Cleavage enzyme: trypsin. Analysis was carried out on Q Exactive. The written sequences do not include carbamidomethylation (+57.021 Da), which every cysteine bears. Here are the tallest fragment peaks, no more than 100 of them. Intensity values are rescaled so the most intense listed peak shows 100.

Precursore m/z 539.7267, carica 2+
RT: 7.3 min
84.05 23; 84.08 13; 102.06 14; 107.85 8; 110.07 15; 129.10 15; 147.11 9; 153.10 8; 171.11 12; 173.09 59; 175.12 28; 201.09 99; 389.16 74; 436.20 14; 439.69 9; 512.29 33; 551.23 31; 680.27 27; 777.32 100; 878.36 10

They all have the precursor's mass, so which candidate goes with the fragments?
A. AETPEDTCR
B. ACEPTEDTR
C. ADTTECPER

Candidate A. A count of matched b and y ions gives 9 for A, 1 for B and 2 for C.

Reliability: secure, 99%
Peak labels:
777.32	y6
201.09	b2
389.16	y6^2
173.09	a2
551.23	y4
175.12	y1
680.27	y5
84.05	immonium E-H2O
102.06	immonium E
436.20	y3
878.36	y7
439.69	y7^2